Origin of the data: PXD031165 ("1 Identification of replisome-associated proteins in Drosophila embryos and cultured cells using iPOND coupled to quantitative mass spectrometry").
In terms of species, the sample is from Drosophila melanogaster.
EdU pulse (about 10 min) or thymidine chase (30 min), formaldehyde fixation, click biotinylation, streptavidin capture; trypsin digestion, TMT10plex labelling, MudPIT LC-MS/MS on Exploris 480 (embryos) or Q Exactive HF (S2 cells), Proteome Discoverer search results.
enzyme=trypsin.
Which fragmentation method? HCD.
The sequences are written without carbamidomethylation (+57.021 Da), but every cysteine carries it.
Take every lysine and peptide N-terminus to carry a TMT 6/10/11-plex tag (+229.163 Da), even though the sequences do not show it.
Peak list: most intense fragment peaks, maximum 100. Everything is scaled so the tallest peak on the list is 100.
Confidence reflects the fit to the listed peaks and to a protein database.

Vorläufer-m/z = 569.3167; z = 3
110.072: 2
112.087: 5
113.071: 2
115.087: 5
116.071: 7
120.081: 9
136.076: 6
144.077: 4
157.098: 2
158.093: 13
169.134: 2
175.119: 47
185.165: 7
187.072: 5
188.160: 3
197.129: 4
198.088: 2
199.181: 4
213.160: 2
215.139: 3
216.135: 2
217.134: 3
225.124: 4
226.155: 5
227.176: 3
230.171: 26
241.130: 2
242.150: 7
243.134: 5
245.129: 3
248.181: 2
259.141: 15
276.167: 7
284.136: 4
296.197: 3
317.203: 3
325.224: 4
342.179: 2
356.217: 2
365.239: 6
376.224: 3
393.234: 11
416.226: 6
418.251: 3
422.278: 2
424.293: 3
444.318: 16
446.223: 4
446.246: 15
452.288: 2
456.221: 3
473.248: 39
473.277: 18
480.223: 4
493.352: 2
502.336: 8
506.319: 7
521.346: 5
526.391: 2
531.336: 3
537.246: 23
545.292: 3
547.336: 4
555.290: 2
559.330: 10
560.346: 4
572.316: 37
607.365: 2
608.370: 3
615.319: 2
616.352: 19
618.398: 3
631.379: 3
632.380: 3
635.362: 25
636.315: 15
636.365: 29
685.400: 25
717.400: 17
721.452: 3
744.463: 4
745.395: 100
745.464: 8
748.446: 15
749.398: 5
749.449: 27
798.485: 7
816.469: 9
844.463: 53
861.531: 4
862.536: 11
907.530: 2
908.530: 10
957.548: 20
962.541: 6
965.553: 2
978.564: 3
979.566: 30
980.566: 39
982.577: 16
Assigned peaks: 175.12 (y1 +R) | 276.17 (y2 +T) | 480.22 (y4 +GM(ox)) | 537.25 (y5 +G) | 636.32 (y6 +V) | 749.40 (y7 +L) | 317.20 (b1 +S) | 446.25 (b2 +E) | 559.33 (b3 +I) | 616.35 (b4 +G) | 745.40 (b5 +E) | 844.46 (b6 +V) | 957.55 (b7 +L) | 158.09 (y1-17) | 259.14 (y2-17) | 416.23 (y4-64) | 473.25 (y5-64) | 572.32 (y6-64) | 685.40 (y7-64) | 798.49 (y8-64) | 418.25 (a2) | 531.34 (a3) | 717.40 (a5) | 816.47 (a6) | 112.09 (Imm-R-17) | 230.17 (whole tag)
Candidate peptides:
1) SEIGEVLLVGGM(ox)TR (confidence 99%)
Bonds covered: 12 of 13; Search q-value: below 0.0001; Species: Drosophila melanogaster; Measured neutral mass: 1704.928 Da; Residues whose order the peaks leave open: G11-M12